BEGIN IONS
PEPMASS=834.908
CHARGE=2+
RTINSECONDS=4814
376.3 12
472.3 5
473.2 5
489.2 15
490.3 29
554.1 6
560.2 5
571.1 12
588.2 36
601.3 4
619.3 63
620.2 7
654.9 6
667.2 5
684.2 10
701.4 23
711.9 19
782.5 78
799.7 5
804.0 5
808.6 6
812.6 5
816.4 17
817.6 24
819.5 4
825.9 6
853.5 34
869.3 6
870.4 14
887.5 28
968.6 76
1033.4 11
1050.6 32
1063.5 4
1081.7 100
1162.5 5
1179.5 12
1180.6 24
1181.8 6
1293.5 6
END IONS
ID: DMNQVLDAYENK(tmt)
Match confidence: 99%
Mods: a TMT 6/10/11-plex tag on K12
Formula: C68[13C]4H114N17[15N]O25S
Calculated monoisotopic mass: 1667.8028 Da
Intensity explained: 89%
Cleavages seen: 10 of 11
Protein: Tryptophan--tRNA ligase, cytoplasmic (WARS1, P23381)
Protein's organism: Homo sapiens
Neutral mass: 1667.801 Da
Annotation:
376.3  y1
489.2  b4
490.3  y2
560.2  a5
571.1  b5-NH3
588.2  b5
601.3  y3-H2O
619.3  y3
620.2  y3 isotope
654.9  y9 2+
701.4  b6
711.9  y10 2+
782.5  y4
816.4  b7
825.9  parent-H2O 2+
853.5  y5
869.3  b8-H2O
870.4  b8-NH3
887.5  b8
968.6  y6
1033.4  b9-NH3
1050.6  b9
1063.5  y7-H2O
1081.7  y7
1162.5  b10-NH3
1179.5  b10
1180.6  y8
1181.8  y8 isotope
1293.5  b11

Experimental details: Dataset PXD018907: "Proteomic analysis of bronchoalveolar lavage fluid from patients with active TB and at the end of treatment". Sample from Homo sapiens. Sample details: material: bronchoalveolar lavage fluid supernatant; mixed groups: active TB pretreatment and end of treatment in one TMT set; extract: albumin and IgG depleted, C18 StageTip fractionated peptides; fraction: fraction 2. Digestion protease: trypsin. Instrument = Orbitrap Fusion Lumos; fragmentation = CID. Low-resolution MS/MS; allow 0.5 m/z on fragment masses.